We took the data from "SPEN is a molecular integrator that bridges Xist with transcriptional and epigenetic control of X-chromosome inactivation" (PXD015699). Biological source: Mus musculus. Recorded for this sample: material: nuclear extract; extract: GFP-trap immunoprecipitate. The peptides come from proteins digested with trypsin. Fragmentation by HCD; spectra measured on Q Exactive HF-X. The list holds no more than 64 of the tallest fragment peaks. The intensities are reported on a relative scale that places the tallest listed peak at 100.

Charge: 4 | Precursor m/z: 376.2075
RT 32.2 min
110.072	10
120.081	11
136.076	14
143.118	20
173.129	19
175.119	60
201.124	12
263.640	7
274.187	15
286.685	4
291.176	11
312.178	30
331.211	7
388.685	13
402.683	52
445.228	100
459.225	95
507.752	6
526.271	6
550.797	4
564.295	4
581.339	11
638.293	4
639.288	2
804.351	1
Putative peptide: DSDRRSSIPITVR (prob. 99%)
Modifications: none | Elemental formula: C61H108N22O22 | Calculated monoisotopic mass: 1500.8009 Da | Mass error: +0.0 ppm | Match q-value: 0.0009
Fragment matches:
110.072	10 [?]
120.081	11 [?]
136.076	14 [?]
143.118	20 [?]
173.129	19 [int SI-CO]
175.119	60 [y1]
201.124	12 [int SI]
263.640	7 [?]
274.187	15 [y2]
286.685	4 [?]
291.176	11 [?]
312.178	30 [?]
331.211	7 [?]
388.685	13 [?]
402.683	52 [b7++]
445.228	100 [?]
459.225	95 [b8++]
507.752	6 [b9++]
526.271	6 [?]
550.797	4 [?]
564.295	4 [b10++]
581.339	11 [?]
638.293	4 [?]
639.288	2 [?]
804.351	1 [?]